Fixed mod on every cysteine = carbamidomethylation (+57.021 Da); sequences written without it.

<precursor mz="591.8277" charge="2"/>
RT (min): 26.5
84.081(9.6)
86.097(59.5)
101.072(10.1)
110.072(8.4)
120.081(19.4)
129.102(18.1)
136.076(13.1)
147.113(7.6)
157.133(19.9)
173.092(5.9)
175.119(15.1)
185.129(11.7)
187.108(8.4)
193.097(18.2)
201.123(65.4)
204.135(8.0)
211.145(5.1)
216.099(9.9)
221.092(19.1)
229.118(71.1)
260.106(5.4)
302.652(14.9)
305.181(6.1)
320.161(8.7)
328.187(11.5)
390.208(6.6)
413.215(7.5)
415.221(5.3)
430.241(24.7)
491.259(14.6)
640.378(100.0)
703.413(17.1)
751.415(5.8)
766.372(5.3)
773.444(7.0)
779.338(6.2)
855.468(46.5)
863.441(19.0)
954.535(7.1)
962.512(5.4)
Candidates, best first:
1. DLVSQPLPTGR (prob. 0.99)
Modified residues: none; Bonds covered: 6 of 10; From protein: Vesicle-fusing ATPase (EmuJ_000338600, A0A068XVN1); Protein positions: 619-629; Organism: Echinococcus multilocularis; Order not shown by the fragments: D1-L2, P6-L7, P8-G10
Peak assignments: 175.119 (y1); 430.241 (y4); 640.378 (y6); 855.468 (y8); 954.535 (y9); 229.118 (b2); 328.187 (b3); 415.221 (b4); 413.215 (y4-NH3); 751.415 (y7-NH3); 201.123 (a2); 187.108 (int VS); 211.145 (int PL); 216.099 (int SQ); 86.097 (immonium L/I); 101.072 (immonium Q)

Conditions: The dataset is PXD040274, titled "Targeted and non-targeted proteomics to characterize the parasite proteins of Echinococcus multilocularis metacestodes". Sampled organism(s): Echinococcus multilocularis. Sample conditions: material: metacestode vesicle tissue; method: nanoLC C18, Q Exactive, data-dependent label-free. Peptides were produced with trypsin as the protease. Fragmented using HCD.